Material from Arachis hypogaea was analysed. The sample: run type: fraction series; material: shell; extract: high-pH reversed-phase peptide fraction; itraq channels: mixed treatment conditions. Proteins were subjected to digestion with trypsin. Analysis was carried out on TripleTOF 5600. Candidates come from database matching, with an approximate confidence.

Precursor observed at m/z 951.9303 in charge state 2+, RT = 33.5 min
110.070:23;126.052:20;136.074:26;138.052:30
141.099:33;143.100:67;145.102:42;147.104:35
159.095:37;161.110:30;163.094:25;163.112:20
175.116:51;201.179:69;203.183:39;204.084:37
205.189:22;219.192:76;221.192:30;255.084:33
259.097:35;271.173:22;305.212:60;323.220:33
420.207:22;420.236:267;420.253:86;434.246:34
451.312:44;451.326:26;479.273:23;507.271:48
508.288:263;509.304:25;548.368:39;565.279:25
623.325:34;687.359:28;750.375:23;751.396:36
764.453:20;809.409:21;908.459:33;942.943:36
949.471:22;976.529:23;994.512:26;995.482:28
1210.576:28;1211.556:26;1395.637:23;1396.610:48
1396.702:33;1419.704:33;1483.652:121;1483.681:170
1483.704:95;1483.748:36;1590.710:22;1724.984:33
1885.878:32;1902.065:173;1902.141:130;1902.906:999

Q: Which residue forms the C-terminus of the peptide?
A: Residue: arginine (R).

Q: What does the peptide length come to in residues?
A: 14 residues in total.

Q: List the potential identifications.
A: [iTRAQ8plex]-N[Deamidated]SWGASWGEDGYIR (0.99)

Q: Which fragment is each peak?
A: immonium Y = 136.07, y1 = 175.12, y2-NH3 = 271.17, intact tag = 305.21, b1 = 420.24, y3-NH3 = 434.25, a2 = 479.27, b2 = 507.27, y4 = 508.29, y5 = 623.33, b4 = 750.38, b6 = 908.46, prec-H2O++ = 942.94, b10 = 1395.64, y12 = 1396.61, y13 = 1483.65

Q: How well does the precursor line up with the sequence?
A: Calculated m/z: 951.9498; error: -20.5 ppm.